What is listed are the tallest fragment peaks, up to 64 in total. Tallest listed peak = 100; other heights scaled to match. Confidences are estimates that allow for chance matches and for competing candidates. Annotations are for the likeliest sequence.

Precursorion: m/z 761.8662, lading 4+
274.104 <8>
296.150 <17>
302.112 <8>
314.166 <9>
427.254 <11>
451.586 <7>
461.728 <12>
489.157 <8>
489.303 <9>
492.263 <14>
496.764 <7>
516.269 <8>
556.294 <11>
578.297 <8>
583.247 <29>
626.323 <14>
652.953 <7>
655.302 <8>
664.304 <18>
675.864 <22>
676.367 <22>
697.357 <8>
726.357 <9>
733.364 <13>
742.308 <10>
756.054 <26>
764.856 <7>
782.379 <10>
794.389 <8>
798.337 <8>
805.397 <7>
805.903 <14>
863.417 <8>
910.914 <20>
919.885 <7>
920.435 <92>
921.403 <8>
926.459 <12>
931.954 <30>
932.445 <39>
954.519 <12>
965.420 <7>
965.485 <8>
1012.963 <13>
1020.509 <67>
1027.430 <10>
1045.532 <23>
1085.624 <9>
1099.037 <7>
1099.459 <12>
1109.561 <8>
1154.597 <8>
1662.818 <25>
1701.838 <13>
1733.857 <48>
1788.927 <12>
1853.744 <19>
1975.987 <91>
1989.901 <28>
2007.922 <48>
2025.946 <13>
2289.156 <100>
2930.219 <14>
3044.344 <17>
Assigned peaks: 954.519: y8, 1154.597: y10, 675.864: y12++, 733.364: y13++, 805.397: y15++, 1012.963: y18++, 274.104: b3, 583.247: b6, 1020.509: b11, 2007.922: y18-NH3, 676.367: y12++ isotope, 805.903: y15++ isotope
First choice: SADTAHPLGAVWDNGSDPVAELDHLMAVR - probable, 90%
Modifications: none
Formula: C131H202N38O44S
Monoisotopic mass: 3043.4458 Da
Error: -3.3 ppm
Intensity explained: 22%
Cleavages seen: 8 of 28
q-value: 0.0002
Protein match: Zinc-dependent metalloprotease, MMP subfamily 2 (CCNA_03467, A0A0H3CF07)

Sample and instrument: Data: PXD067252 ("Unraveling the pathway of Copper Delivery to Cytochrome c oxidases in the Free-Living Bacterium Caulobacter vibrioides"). Organism(s): Caulobacter vibrioides NA1000. Recorded for this sample: strain: NA1000; material: whole cells. Digestion of the proteins employed trypsin. Measurements were performed with timsTOF Pro as the instrument.